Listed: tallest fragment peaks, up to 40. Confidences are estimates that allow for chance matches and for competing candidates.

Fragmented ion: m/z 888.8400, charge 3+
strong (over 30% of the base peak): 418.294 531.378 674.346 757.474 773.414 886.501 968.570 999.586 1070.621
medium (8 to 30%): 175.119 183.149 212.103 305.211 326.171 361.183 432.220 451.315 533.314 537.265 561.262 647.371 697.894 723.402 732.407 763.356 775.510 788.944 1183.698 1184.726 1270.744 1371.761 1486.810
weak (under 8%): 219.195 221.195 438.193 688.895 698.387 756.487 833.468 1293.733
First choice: [iTRAQ8plex]-IIPEPNPLDTSLALLVLEAADR (99%)
Modifications: an iTRAQ 8-plex tag on the N-terminus | Molecular formula: C113[13C]7H202N29[15N]O37 | Calculated mass: 2663.5052 Da | Precursor error: -2.7 ppm | Intensity explained: 78% | Cleavages seen: 17 of 21 | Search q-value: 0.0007 | Protein match: Uncharacterized protein (PTTT1_LOCUS7509, A0A8J9X1S8) | Species: Phaeodactylum tricornutum | Residues the ladder does not order: P3-E4, P5-N6, P7-L8, A20-D21
What each peak is:
  175.119 y1
  361.183 y3
  432.220 y4
  561.262 y5
  674.346 y6
  773.414 y7
  886.501 y8
  999.586 y9
  1070.621 y10
  1183.698 y11
  1270.744 y12
  1486.810 y14
  418.294 b1
  531.378 b2
  757.474 b4
  968.570 b6
  1293.733 b9
  212.103 internal PN
  326.171 internal PLD
  537.265 internal PNPLD
  305.211 whole tag

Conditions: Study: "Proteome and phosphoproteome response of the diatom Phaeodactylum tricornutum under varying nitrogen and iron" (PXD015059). The sample was obtained from Phaeodactylum tricornutum. Sample conditions: material: cells. The peptides result from digestion with trypsin. Instrument of acquisition: LTQ Orbitrap Velos.